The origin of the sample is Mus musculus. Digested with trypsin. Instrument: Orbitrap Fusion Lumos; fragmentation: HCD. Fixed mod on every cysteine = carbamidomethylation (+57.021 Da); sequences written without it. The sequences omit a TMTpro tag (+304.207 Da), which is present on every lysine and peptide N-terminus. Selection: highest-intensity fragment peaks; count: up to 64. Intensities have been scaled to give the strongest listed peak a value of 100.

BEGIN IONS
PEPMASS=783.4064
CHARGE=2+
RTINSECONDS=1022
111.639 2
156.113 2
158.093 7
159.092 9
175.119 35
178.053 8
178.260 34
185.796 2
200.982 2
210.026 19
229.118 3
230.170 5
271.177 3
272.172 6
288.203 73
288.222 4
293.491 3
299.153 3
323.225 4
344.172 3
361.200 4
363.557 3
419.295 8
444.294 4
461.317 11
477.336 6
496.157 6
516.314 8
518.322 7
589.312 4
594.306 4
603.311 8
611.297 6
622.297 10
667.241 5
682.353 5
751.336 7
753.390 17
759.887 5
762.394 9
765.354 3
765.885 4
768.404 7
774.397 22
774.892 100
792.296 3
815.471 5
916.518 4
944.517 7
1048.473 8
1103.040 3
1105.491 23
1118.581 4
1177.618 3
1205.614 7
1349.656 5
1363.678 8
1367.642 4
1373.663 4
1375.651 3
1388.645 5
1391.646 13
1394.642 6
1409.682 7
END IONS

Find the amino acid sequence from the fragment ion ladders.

The precursor's neutral mass is 1564.798 Da, given m/z 783.4064 and charge 2+.

y series | from C-terminus | start H2O + H+ (19.018):
y1 175.119: +156.101 = R
y2 361.200: +186.081 = W
y(n) 622.297: +261.097 = perhaps C(+57.02) + T, or F + N, or M(+15.99) + N (order unknown)
y(n) 751.336: +129.039 = E
y(n) 1048.473: +297.137 = residues not identified by this step
y(n) 1105.491: +57.018 = G
What is left from the last y ion to MH+: 460.31 = R with the terminal +304.21

We read the b series from the N-terminus, starting from a proton (1.007):
b1 461.317: +460.310 = R with the terminal +304.21
b(n) 815.471: +354.154 = residues not identified by this step
b(n) 944.517: +129.046 = E
b(n) 1118.581: +174.064 = tentatively S + S
b(n) 1205.614: +87.033 = S
Gap from the last b ion to MH+ - H2O: 342.18 = perhaps R + W (order unknown)

From these steps alone: RG(297.137 Da)E(174.064 Da)SWR.

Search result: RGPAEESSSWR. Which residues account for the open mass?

PAE accounts for the 297.137 gap (calc. 297.132).
SS accounts for the 174.064 gap (calc. 174.064).
The peptide's calculated mass is 1564.792 Da.

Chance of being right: 99%
Annotated peaks:
y1-NH3 158.09
imm. W 159.09
y1 175.12
y2-NH3 344.17
y2 361.20
b1 461.32
b9-H2O++ 594.31
b9++ 603.31
y5 622.30
y6 751.34
precursor-H2O++ 774.40
precursor-NH3++ 774.89
b5 815.47
a6 916.52
b6 944.52
y9 1048.47
y10 1105.49
b8 1118.58
a9 1177.62
b9 1205.61